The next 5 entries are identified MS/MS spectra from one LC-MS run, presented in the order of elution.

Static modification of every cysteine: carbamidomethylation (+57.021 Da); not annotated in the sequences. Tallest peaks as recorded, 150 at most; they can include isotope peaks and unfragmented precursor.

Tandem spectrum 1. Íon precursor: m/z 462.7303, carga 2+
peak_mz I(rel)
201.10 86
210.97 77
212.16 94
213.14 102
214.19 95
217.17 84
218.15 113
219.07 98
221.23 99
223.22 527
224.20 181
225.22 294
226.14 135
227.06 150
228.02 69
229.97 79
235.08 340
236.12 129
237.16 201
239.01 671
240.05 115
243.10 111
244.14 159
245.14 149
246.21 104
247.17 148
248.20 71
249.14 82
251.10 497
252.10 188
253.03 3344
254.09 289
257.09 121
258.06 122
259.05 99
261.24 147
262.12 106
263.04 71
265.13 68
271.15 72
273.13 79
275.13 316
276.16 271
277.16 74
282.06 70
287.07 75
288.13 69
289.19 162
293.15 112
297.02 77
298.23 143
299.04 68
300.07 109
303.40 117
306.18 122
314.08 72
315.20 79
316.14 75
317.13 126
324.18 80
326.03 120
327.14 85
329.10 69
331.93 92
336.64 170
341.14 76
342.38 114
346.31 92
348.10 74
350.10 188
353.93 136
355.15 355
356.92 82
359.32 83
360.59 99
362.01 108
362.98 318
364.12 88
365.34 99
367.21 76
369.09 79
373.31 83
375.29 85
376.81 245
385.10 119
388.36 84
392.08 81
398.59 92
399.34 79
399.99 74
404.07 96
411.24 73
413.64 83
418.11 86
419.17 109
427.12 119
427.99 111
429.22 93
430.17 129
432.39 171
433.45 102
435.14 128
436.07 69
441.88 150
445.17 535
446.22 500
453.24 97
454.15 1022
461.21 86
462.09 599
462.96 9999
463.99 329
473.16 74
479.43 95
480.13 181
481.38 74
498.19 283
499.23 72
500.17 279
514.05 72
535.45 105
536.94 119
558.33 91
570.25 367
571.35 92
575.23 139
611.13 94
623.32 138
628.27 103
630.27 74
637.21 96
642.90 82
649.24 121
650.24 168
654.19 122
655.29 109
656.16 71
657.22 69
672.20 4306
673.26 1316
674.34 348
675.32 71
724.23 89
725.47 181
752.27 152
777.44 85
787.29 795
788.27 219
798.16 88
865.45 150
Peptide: HDPEASIR
Certainty: strong
Theoretical neutral mass: 923.4461 Da
Precursor error: -0.1 ppm
Bond coverage: 4 of 7
Fragment annotation:
- b2-H2O, 235.08
- b2, 253.03
- b3, 350.10
- y5, 575.23
- b6, 637.21
- y6, 672.20
- y6 13C, 673.26
- y7, 787.29
- y7 13C, 788.27

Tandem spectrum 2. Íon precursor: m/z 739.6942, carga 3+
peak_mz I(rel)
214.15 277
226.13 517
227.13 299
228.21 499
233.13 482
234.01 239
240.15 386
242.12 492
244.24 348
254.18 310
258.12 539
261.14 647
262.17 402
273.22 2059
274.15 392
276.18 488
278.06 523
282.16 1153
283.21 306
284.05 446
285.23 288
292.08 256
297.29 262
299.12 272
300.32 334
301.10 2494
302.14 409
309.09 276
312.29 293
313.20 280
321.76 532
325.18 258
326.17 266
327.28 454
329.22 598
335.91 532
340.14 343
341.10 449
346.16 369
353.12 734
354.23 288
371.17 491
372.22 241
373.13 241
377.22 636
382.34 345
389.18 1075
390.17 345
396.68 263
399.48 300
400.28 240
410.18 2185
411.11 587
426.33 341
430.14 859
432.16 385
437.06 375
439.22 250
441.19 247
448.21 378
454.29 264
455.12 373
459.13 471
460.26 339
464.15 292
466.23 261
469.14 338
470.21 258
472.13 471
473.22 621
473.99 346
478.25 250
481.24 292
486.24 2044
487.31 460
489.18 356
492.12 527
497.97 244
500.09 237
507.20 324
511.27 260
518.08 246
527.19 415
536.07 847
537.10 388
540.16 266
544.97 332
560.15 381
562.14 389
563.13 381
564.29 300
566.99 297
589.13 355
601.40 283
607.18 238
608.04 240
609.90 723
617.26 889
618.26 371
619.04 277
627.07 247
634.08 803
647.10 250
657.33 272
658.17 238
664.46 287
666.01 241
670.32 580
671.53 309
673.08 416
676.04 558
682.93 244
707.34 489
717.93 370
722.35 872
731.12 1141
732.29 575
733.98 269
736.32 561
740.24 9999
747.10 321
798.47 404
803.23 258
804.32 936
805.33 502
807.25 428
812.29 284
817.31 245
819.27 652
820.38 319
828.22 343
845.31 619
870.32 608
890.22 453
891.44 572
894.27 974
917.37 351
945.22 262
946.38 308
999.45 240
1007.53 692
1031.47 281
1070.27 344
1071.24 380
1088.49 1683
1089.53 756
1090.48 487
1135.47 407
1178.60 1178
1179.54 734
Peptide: AIPAIQPYQM(+15.99)PTASDMPQNK
Certainty: very strong
Theoretical neutral mass: 2216.0606 Da
Precursor error: +0.1 ppm
Bond coverage: 12 of 19
Fragment annotation:
- a3, 254.18
- y2, 261.14
- b3, 282.16
- b4, 353.12
- y3-H2O, 371.17
- y3, 389.18
- y3 13C, 390.17
- y7++, 410.18
- b5, 466.23
- y4, 486.24
- y4 13C, 487.31
- y10++, 544.97
- y5, 617.26
- b12++, 664.46
- y6, 732.29
- y14++, 812.29
- y7, 819.27
- y7 13C, 820.38
- y10, 1088.49
- y10 13C, 1089.53

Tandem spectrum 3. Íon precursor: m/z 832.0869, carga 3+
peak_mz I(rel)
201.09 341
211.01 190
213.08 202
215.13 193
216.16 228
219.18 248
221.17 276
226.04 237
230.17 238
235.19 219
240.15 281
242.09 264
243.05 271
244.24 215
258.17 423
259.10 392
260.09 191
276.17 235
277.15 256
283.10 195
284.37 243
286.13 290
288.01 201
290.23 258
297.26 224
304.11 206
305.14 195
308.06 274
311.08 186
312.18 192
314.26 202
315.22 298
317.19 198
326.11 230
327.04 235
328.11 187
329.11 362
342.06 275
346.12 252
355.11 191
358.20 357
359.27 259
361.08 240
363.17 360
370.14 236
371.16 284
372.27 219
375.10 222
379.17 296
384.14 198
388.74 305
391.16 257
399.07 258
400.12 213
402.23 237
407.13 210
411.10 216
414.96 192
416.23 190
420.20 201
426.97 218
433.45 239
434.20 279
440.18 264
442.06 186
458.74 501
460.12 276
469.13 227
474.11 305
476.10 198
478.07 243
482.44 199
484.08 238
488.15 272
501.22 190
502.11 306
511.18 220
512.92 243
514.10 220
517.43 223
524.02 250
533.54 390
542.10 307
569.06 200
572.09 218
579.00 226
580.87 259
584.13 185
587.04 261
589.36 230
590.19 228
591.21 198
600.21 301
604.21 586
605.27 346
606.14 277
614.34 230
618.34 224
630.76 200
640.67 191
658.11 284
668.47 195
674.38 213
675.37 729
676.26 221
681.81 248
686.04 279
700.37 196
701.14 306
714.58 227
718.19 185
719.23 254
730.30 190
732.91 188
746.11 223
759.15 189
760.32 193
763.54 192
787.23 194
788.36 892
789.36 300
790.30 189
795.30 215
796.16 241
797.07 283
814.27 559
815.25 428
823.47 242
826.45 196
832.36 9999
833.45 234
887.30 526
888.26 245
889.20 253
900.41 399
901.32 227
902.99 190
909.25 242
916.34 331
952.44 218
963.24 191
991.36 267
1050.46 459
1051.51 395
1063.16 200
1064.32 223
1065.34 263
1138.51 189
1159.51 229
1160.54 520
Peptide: GYSAVSLSKDDGYTYVIAGLASEK
Certainty: very strong
Theoretical neutral mass: 2493.2275 Da
Precursor error: +4.6 ppm
Bond coverage: 13 of 23
Fragment annotation:
- b2, 221.17
- y2, 276.17
- b3, 308.06
- b4-H2O, 361.08
- y3, 363.17
- b4, 379.17
- y4, 434.20
- b5, 478.07
- y6, 604.21
- y12++, 658.11
- y7, 675.37
- y7 13C, 676.26
- y8, 788.36
- y8 13C, 789.36
- y9, 887.30
- y9 13C, 888.26
- y10, 1050.46

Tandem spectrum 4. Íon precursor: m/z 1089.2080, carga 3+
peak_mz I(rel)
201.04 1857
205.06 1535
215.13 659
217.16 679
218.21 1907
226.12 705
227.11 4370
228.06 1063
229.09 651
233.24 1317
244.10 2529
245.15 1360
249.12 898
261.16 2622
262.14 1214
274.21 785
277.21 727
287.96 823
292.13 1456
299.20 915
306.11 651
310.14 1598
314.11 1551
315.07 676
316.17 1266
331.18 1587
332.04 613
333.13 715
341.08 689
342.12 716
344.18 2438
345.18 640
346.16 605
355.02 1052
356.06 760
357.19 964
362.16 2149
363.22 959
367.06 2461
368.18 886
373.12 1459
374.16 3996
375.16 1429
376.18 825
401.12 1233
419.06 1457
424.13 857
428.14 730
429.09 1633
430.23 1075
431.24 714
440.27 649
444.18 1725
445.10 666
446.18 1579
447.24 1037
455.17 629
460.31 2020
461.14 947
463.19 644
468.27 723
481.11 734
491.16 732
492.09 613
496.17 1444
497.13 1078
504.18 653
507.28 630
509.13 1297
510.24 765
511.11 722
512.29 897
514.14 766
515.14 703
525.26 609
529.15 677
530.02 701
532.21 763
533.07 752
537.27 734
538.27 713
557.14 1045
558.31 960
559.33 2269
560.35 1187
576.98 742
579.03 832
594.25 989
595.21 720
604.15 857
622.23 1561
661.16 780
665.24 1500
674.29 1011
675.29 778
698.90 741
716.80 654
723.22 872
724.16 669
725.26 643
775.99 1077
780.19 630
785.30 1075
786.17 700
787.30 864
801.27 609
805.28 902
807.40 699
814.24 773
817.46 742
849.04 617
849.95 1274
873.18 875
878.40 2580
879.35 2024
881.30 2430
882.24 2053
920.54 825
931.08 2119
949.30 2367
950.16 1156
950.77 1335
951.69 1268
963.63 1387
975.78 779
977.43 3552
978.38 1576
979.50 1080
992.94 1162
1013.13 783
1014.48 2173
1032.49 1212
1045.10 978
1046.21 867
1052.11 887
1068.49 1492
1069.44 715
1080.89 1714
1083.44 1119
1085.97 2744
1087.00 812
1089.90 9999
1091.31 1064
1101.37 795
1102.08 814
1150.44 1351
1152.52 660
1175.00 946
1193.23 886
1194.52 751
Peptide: LIM(+15.99)GTSADYKPFEYKEGDNIVGFDVELAK
Certainty: very strong
Theoretical neutral mass: 3264.5900 Da
Precursor error: +3.7 ppm
Bond coverage: 14 of 28
Fragment annotation:
- y2, 218.21
- b2, 227.11
- y3, 331.18
- b3, 374.16
- b3 13C, 375.16
- y4, 460.31
- b5, 532.21
- y5, 559.33
- y6, 674.29
- b8-H2O, 787.30
- b8, 805.28
- y8, 878.40
- b15++, 881.30
- y17++, 963.63
- y9, 977.43
- y9 13C, 978.38
- y19++, 1085.97
- b21++, 1194.52

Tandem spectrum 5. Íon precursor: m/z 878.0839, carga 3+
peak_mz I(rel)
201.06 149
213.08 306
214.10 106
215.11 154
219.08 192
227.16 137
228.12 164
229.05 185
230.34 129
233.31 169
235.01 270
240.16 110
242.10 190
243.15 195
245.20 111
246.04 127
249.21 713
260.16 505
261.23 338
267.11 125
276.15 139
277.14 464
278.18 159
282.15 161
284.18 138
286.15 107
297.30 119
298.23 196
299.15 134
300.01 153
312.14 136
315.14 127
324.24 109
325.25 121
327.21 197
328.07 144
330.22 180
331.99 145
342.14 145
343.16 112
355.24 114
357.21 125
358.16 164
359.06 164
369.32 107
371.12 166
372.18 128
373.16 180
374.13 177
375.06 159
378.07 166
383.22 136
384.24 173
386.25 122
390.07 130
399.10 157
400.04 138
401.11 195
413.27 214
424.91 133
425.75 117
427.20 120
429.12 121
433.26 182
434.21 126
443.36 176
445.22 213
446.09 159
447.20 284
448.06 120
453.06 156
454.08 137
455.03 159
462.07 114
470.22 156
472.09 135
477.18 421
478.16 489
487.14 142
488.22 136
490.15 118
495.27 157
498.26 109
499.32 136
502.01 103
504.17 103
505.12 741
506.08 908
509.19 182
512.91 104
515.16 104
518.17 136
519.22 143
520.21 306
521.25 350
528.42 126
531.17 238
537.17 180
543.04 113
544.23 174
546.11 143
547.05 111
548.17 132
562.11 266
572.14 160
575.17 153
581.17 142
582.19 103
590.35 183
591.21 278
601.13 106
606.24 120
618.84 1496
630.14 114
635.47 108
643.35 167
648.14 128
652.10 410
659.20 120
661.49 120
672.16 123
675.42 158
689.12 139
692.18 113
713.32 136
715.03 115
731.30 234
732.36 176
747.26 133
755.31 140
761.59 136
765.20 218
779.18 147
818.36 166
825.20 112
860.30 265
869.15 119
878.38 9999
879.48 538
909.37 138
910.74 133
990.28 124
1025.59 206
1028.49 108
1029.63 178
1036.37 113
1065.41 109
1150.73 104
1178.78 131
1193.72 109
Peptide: LYMSVDMEGISGLPDDTFVDSGKR
Certainty: strong
Theoretical neutral mass: 2631.2197 Da
Precursor error: +3.9 ppm
Bond coverage: 9 of 23
Fragment annotation:
- a2, 249.21
- b2, 277.14
- y2-NH3, 286.15
- y4, 447.20
- b4-H2O, 477.18
- b4, 495.27
- y9++, 512.91
- y5, 562.11
- y11++, 618.84
- y6, 661.49
- y12++, 675.42
- y8, 909.37
- y22++, 1178.78

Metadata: The biological material was derived from Bacillus subtilis subsp. subtilis NCIB 3610 = ATCC 6051 = DSM 10. Experimental condition: strain: NCIB 3610; material: pellicle biofilm cells; time: 32 h. Cleavage enzyme: trypsin. Fragmentation technique: HCD. The fragment scans are low resolution (about ±0.5 m/z).